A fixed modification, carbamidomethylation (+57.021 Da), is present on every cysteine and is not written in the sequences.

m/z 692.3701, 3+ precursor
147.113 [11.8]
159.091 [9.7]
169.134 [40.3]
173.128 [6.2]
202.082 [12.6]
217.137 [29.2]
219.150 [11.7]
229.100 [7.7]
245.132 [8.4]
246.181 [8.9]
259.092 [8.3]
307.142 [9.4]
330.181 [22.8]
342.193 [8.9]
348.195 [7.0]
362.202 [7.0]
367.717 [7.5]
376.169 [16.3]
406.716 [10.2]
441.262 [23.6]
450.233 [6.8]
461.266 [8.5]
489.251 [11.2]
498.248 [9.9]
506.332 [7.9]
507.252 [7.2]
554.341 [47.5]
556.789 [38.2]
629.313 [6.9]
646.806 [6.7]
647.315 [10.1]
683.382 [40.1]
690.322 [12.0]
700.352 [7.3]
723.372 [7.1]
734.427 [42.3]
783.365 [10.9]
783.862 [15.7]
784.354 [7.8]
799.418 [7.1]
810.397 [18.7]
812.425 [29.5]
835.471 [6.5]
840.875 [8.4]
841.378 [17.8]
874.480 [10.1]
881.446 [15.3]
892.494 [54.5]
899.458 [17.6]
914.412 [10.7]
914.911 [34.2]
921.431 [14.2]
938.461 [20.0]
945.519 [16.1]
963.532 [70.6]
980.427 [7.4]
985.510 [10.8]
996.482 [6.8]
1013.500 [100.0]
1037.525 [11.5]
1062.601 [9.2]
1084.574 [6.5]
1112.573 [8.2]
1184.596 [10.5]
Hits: {"RGQVLEESNVAGTPMFIVK": "99%"}
Modifications: none
Calculated monoisotopic mass: 2074.0881 Da
Error: +0.2 ppm
Share of listed intensity explained: 60%
Order taken from the database: R1-L5, P14-M15, F16-I17
Fragment matches: [(147.113, "y1+"), (202.082, "internal SN"), (229.100, "internal PM"), (246.181, "y2+"), (259.092, "internal EE"), (367.717, "y6++"), (376.169, "internal PMF"), (406.716, "b7++"), (450.233, "b8++"), (489.251, "internal PMFI"), (498.248, "b9-H2O++"), (506.332, "y4+"), (507.252, "b9++"), (554.341, "b5+"), (556.789, "b10++"), (683.382, "b6+"), (734.427, "y6+"), (812.425, "b7+"), (835.471, "y7+"), (874.480, "y8-H2O+"), (881.446, "b8-H2O+"), (892.494, "y8+"), (899.458, "b8+"), (945.519, "y9-H2O+"), (963.532, "y9+"), (985.510, "a9+"), (996.482, "b9-NH3+"), (1013.500, "b9+"), (1062.601, "y10+"), (1084.574, "a10+"), (1112.573, "b10+")]

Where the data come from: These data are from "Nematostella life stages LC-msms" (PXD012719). The sample material stems from Nematostella vectensis. The peptides come from proteins digested with trypsin. Fragmentation: HCD; instrument: Q Exactive.